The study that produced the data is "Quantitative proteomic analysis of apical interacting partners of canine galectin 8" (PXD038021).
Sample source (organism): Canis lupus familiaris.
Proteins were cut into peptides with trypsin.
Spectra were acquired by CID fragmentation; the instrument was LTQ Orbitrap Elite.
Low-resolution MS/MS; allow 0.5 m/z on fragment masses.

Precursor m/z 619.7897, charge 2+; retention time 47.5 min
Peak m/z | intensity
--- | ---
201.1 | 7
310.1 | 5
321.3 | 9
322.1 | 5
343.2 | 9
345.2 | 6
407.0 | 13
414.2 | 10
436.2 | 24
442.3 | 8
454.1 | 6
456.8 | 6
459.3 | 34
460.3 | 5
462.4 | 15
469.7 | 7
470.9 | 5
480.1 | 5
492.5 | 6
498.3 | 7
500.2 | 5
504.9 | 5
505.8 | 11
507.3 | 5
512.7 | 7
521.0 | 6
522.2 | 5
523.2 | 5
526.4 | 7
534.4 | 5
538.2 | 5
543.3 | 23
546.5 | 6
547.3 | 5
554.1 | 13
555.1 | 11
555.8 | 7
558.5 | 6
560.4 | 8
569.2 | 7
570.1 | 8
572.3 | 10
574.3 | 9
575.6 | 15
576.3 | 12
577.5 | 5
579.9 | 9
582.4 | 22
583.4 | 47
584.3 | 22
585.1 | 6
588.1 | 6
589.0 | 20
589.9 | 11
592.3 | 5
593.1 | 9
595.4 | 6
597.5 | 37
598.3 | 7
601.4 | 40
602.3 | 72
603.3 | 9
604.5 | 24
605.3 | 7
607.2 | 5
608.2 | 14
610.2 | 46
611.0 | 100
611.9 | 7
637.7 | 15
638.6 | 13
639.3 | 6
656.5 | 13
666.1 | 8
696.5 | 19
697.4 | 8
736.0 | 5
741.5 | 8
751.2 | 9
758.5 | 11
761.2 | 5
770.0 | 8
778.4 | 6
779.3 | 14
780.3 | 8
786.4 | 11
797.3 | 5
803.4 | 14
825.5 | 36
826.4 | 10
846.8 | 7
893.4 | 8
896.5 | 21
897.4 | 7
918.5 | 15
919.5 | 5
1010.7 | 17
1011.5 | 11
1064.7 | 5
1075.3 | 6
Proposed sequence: DLNAELFDC[+71.0371]K - 0.75
Observed mass: 1237.565 Da
Fragment assignments: 321.3 -> y2 +C[+71.0371]K, 436.2 -> y3 +D, 583.4 -> y4 +F, 696.5 -> y5 +L, 825.5 -> y6 +E, 896.5 -> y7 +A, 1010.7 -> y8 +N, 343.2 -> b3 +DLN, 414.2 -> b4 +A, 543.3 -> b5 +E, 656.5 -> b6 +L, 803.4 -> b7 +F, 918.5 -> b8 +D, 639.3 -> b6-17, 786.4 -> b7-17, 611.0 -> precursor-18^2+, 584.3 -> y4 M+1, 697.4 -> y5 M+1, 826.4 -> y6 M+1, 897.4 -> y7 M+1, 919.5 -> b8 M+1, 1011.5 -> y8 M+1